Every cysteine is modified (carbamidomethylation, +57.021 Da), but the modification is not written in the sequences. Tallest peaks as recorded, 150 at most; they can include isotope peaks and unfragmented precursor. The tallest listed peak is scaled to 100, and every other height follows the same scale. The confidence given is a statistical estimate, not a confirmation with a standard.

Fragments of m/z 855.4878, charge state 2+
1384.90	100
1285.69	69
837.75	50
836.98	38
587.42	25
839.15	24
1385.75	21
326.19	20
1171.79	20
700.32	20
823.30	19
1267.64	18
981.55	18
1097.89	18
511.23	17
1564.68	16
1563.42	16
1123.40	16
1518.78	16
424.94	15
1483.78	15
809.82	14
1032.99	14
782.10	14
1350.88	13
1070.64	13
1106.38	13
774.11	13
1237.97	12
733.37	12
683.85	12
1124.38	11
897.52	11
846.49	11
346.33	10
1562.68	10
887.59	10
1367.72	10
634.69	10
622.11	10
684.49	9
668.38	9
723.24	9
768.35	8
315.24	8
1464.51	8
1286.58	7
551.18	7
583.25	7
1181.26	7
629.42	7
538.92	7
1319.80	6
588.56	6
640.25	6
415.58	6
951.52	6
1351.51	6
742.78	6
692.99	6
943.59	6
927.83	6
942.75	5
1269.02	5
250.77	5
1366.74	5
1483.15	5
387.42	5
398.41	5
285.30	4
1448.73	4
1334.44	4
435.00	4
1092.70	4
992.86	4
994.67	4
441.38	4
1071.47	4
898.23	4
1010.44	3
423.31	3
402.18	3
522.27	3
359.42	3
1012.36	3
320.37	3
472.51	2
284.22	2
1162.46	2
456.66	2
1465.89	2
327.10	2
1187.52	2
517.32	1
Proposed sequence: [Delta:H(2)C(2)]-EAVVNTQELLDLLVK (confidence 90%)
PTMs: an acetaldehyde adduct on the N-terminus; Precursor error: -0.0 ppm; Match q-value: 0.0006; From protein: Pre-mRNA-processing-splicing factor 8 (PRPF8, Q6P2Q9); Location: 1276-1290; Species: Homo sapiens
Marked peaks: 1384.90: y12, 1285.69: y11, 587.42: y5, 1385.75: y12 isotope, 326.19: b3, 1171.79: y10, 700.32: y6, 1267.64: y11-H2O, 511.23: a5, 1123.40: b10, 424.94: b4, 1483.78: y13, 1070.64: y9, 1106.38: b10-NH3, 1124.38: b10 isotope, 897.52: b8, 846.49: parent-H2O^2, 1367.72: y12-NH3, 622.11: b6-H2O, 768.35: b7, 1286.58: y11 isotope, 588.56: y5 isotope, 640.25: b6, 1351.51: b12, 692.99: y12^2, 1366.74: y12-H2O, 1071.47: y9 isotope, 1010.44: b9, 522.27: b5-NH3, 1465.89: y13-H2O

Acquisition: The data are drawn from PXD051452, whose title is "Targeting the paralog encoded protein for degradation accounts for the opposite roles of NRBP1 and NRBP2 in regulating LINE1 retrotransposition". Taxonomy: Homo sapiens. Sample details: strain: MCF-7; material: cells; extract: immunoprecipitate, in-gel trypsin digest. Digestion of the proteins employed trypsin. MS2 resolution: low (0.5 m/z tolerance).